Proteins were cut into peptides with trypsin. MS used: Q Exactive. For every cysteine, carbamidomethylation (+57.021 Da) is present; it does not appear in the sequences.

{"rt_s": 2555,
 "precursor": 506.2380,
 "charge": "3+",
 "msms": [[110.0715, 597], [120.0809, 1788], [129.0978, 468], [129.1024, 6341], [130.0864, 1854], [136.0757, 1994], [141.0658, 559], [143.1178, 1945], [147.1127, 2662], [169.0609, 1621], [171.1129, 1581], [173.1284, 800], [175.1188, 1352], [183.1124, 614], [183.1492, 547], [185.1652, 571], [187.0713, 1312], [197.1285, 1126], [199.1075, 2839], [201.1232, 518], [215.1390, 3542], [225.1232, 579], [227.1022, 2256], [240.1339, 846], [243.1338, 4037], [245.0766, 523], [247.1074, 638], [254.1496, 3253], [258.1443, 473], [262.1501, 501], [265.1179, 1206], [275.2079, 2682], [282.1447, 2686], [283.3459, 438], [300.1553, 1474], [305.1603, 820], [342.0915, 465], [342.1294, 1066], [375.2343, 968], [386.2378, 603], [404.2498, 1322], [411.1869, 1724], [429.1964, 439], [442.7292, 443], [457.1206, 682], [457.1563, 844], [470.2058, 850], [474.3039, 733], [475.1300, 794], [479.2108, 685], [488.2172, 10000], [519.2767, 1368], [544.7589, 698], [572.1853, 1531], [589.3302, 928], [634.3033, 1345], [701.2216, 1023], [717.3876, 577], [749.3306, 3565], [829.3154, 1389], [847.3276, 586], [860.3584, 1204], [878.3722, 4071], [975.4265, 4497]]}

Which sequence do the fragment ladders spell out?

The precursor, m/z 506.2380 with charge state 3+, has neutral mass 1515.692 Da.

Stepping through the y ions from the C-terminus, beginning from water plus a proton (19.018):
y1 147.1127: +128.0949 = K
y2 275.2079: +128.0952 = K
y3 404.2498: +129.0419 = E
y4 519.2767: +115.0269 = D
y5 634.3033: +115.0266 = D
y6 749.3306: +115.0273 = D
y7 878.3722: +129.0416 = E
y8 975.4265: +97.0543 = P
Final y -> MH+: 541.27 = a gap (residues unknown)

b series, N-terminal end first, starting from the mass of a proton (1.007):
b(n) 187.0713: +186.0640 = perhaps W, or A + D, or E + G (order unknown)
b(n) 300.1553: +113.0840 = L/I
b(n) 429.1964: +129.0411 = E

Joining the ladders at b 429.1964 and y 975.4265: 113.08 = L/I

From these steps alone: [186.0640]LELPEDDDEKK. Leu and Ile weigh the same, so both are written L.

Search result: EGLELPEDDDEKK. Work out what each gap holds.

EG weighs 186.064, for the gap of 186.0640.
Its calculated mass is 1515.694 Da, and the precursor gives 1515.692.

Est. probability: 99%
Annotated peaks:
488.2172 → y8 2+
129.1024 → y1-H2O
975.4265 → y8
878.3722 → y7
243.1338 → internal LE
749.3306 → y6
215.1390 → internal LE-CO
199.1075 → internal PE-CO
282.1447 → b3-H2O
275.2079 → y2
147.1127 → y1
227.1022 → internal PE
143.1178 → internal GL-CO
130.0864 → y1-NH3
411.1869 → b4-H2O
169.0609 → b2-H2O
171.1129 → internal GL
572.1853 → internal PEDDD
300.1553 → b3
519.2767 → y4
634.3033 → y5
404.2498 → y3
187.0713 → b2
860.3584 → y7-H2O
342.1294 → internal PED
701.2216 → internal PEDDDE
240.1339 → internal EK-H2O
457.1563 → internal PEDD
475.1300 → internal EDDD
544.7589 → y9 2+
479.2108 → y8-H2O 2+
386.2378 → y3-H2O
225.1232 → internal LE-H2O
245.0766 → internal ED
258.1443 → internal EK
429.1964 → b4